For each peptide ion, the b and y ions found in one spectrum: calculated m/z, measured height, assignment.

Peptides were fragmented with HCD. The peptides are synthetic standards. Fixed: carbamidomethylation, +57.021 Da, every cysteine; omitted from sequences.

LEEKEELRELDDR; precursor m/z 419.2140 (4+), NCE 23
175.119 [7] [y1] | 243.134 [11] [b2] | 290.146 [29] [y2] | 402.204 [3] [y6++] | 405.173 [4] [y3] | 434.893 [10] [y10+++] | 458.746 [24] [y7++] | 477.907 [46] [y11+++]
514.275 [3] [b8++] | 518.257 [2] [y4] | 520.922 [100] [y12+++] | 523.267 [16] [y8++] | 578.796 [4] [b9++] | 587.789 [27] [y9++] | 647.299 [1] [y5] | 651.836 [11] [y10++]
716.357 [1] [y11++]

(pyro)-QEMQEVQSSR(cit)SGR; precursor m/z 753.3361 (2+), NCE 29
232.140 [5] [y2] | 319.172 [25] [y3] | 372.122 [36] [b3] | 476.258 [7] [y4] | 500.181 [35] [b4] | 563.290 [29] [y5] | 567.779 [5] [y10++] | 629.224 [87] [b5]
633.299 [16] [y11++] | 650.322 [57] [y6] | 728.292 [9] [b6] | 778.380 [100] [y7] | 877.449 [53] [y8] | 1006.491 [31] [y9]

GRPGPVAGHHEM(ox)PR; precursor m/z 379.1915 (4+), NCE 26
214.130 [8] [b2] | 233.132 [72] [b5++] | 272.172 [5] [y2] | 282.666 [21] [b6++] | 293.801 [3] [y7+++] | 311.183 [3] [b3] | 317.480 [7] [y8+++] | 318.185 [5] [b7++]
343.158 [14] [y5++] | 368.204 [97] [b4] | 382.854 [6] [y10+++] | 411.687 [20] [y6++] | 419.207 [4] [y3] | 434.212 [1] [y12+++] | 440.198 [24] [y7++] | 465.257 [2] [b5]
475.717 [100] [y8++] | 525.251 [27] [y9++] | 548.250 [14] [y4] | 564.325 [12] [b6] | 573.777 [3] [y10++] | 602.288 [3] [y11++] | 685.309 [29] [y5]

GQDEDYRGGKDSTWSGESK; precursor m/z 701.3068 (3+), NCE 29
147.113 [5] [y1] | 186.087 [33] [b2] | 234.145 [26] [y2] | 301.114 [10] [b3] | 420.209 [5] [y4] | 507.241 [12] [y5] | 562.765 [2] [y10++] | 611.260 [8] [b11++]
654.776 [2] [b12++] | 693.320 [9] [y6] | 697.837 [1] [y13++] | 705.300 [2] [b13++] | 779.368 [26] [y14++] | 794.368 [7] [y7] | 836.882 [17] [y15++] | 864.348 [2] [b7]
881.400 [9] [y8] | 901.403 [20] [y16++] | 934.888 [12] [b17++] | 958.917 [100] [y17++] | 978.404 [5] [b18++] | 996.427 [9] [y9]

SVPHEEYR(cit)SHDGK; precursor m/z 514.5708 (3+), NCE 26
187.108 [29] [b2] | 204.134 [11] [y2] | 272.130 [5] [y5++] | 319.161 [2] [y3] | 432.204 [4] [y7++] | 456.220 [2] [y4] | 500.230 [11] [b8++] | 543.252 [12] [y5]
561.247 [3] [y9++] | 629.776 [8] [y10++] | 669.789 [38] [b11++] | 678.302 [100] [y11++] | 679.305 [20] [b6] | 1121.486 [2] [y9]